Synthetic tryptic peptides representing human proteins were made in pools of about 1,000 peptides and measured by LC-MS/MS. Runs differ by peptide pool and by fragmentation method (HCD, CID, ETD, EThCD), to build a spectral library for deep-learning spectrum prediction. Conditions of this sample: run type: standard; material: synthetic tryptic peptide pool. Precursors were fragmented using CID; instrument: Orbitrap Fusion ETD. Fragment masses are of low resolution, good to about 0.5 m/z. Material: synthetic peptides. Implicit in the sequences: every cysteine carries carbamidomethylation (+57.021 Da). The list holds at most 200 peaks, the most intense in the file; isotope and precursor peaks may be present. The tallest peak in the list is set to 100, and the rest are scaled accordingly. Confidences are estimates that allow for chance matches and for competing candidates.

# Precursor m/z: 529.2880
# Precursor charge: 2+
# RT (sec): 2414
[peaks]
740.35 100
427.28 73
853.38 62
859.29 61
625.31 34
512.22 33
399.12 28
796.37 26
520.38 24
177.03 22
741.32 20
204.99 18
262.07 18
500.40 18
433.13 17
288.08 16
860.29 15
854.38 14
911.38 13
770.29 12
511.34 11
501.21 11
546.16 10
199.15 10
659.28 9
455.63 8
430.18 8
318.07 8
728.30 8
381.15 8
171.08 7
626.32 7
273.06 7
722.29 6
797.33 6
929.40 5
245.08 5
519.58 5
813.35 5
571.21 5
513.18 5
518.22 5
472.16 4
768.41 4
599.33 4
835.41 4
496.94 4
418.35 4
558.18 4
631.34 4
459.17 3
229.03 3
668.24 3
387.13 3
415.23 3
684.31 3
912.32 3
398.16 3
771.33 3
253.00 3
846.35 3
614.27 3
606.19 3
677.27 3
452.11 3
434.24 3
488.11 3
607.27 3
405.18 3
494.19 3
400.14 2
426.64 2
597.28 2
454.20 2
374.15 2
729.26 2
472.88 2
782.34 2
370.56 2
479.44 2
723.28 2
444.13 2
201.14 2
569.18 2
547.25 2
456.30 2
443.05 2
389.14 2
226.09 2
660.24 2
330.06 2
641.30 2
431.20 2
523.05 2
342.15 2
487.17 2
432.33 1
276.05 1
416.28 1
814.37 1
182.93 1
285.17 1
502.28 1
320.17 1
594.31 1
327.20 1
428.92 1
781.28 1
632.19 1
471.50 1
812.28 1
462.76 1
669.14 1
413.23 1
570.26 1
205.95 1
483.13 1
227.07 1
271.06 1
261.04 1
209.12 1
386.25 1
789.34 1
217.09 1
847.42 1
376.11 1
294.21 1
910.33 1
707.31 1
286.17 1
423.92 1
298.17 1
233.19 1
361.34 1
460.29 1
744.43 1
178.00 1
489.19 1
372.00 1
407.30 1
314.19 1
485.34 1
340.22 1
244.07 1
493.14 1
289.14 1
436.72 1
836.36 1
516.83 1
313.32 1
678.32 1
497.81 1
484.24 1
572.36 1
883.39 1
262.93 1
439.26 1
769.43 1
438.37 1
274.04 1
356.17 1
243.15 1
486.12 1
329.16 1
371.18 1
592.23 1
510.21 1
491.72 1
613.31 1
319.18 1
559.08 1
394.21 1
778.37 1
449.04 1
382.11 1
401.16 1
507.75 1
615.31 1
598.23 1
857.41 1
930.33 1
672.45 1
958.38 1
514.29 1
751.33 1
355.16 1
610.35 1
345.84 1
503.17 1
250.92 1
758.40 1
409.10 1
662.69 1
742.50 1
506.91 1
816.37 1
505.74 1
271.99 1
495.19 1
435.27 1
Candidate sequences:
1) GFIDLLHDK (prob. 99%)
Formula: C49H76N12O14; Monoisotopic mass: 1056.5604 Da; Precursor error: +1.0 ppm; Matched intensity: 58%; Backbone bonds with an ion: 7 of 8; Observed mass: 1056.561 Da; Order not fixed by the main ion series: G1-F2
Assigned peaks: 177.03 (a2), 204.99 (b2), 245.08 (y2-17), 262.07 (y2), 318.07 (b3), 381.15 (y3-18), 382.11 (y3-18 iso1), 399.12 (y3), 400.14 (y3 iso1), 405.18 (a4), 427.28 (y7^2), 433.13 (b4), 434.24 (b4 iso1), 494.19 (y4-18), 495.19 (y4-18 iso1), 512.22 (y4), 513.18 (y4 iso1), 518.22 (a5), 520.38 (precursor-18^2), 546.16 (b5), 547.25 (b5 iso1), 625.31 (y5), 626.32 (y5 iso1), 631.34 (a6), 659.28 (b6), 660.24 (b6 iso1), 722.29 (y6-18), 740.35 (y6), 741.32 (y6 iso1), 768.41 (a7), 796.37 (b7), 797.33 (b7 iso1), 835.41 (y7-18), 836.36 (y7-18 iso1), 853.38 (y7), 854.38 (y7 iso1), 911.38 (b8), 912.32 (b8 iso1)